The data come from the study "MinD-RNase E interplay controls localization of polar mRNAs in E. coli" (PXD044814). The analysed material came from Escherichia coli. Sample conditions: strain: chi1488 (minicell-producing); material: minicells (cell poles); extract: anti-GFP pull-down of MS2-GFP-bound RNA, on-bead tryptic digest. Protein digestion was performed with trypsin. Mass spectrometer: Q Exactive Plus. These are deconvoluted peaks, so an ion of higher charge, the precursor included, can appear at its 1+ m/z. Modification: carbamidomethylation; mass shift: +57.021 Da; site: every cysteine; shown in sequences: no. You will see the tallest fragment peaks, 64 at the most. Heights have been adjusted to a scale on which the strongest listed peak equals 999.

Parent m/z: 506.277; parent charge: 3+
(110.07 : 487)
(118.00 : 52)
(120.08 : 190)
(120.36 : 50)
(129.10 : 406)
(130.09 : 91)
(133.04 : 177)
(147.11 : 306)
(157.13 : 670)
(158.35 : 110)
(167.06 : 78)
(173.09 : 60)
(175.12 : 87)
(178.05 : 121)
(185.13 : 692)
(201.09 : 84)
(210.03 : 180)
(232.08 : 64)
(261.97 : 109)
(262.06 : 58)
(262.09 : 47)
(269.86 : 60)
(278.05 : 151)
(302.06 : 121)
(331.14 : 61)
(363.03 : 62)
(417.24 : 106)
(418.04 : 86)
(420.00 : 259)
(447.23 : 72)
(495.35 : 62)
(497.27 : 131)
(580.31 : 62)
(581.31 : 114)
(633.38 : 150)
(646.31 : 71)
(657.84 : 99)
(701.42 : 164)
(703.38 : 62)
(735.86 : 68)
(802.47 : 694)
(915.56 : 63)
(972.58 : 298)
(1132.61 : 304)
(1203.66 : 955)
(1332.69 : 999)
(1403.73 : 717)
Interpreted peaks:
y1 +K 147.11
y6 701.42
y7 +T 802.47
y8 +I 915.56
y9 +G 972.58
y10 +C 1132.61
y11 +A 1203.66
y12 +E 1332.69
y13 +A 1403.73
b2 +IA 185.13
y1-H2O 129.10
y1-NH3 130.09
y12-H2O^2+ 657.84
a2 157.13
int AE-CO 173.09
int AE 201.09
int AC 232.08
int CGI 331.14
Imm-C(cam) 133.04
Call: IAEACGITGIRVEK
Confidence: 0.99
Modified residues: only the fixed ones | Molecular formula: C64H113N19O21S | Intensity explained: 68% | Protein: Pyruvate dehydrogenase [ubiquinone] (poxB, P07003) | Protein positions: 490-503 | Measured neutral mass: 1515.809 Da | Residues whose order the peaks leave open: G9-E13